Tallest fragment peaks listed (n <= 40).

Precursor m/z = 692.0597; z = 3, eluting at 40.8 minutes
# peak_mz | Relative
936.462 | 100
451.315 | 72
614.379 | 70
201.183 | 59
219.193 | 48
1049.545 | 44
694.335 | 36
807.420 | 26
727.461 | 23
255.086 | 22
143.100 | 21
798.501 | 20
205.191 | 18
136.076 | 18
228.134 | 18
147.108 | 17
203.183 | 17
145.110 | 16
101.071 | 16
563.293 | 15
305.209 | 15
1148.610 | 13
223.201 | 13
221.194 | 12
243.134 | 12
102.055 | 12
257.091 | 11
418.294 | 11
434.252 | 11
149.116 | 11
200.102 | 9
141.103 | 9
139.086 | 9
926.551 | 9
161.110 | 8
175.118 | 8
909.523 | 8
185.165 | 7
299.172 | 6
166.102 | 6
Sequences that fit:
  [iTRAQ8plex]-EEMLEIVQAIYK[iTRAQ8plex], 0.99
Molecular formula: C80[13C]14H156N20[15N]2O27S
Precursor error: -3.3 ppm
Intensity explained: 63%
Bond coverage: 11 of 11
Observed mass: 2073.157 Da
Stretches of unproven order: none
Explained peaks: 101.07 -> Q immonium, 102.06 -> E immonium, 136.08 -> Y immonium, 200.10 -> QA internal, 228.13 -> VQ internal, 243.13 -> LE internal, 299.17 -> VQA internal, 305.21 -> cleaved tag, 434.25 -> b1, 451.32 -> y1, 563.29 -> b2, 614.38 -> y2, 694.34 -> b3, 727.46 -> y3, 798.50 -> y4, 807.42 -> b4, 909.52 -> y5-NH3, 926.55 -> y5, 936.46 -> b5, 1049.55 -> b6, 1148.61 -> b7

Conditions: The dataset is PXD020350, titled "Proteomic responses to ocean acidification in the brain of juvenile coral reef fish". The analysed material came from Acanthochromis polyacanthus. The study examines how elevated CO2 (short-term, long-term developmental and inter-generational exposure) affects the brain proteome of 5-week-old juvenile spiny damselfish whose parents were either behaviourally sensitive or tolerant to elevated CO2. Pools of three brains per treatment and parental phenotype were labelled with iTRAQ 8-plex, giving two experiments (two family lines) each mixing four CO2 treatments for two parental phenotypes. Conditions of this sample: material: whole brain; time: juvenile, 5 weeks old; extract: protein, tryptic peptides, SCX fractionated; mixed channels: control and elevated CO2 (short-term, long-term, inter-generational) for sensitive and tolerant parental phenotypes. The protease here was trypsin. Recorded on Q Exactive HF.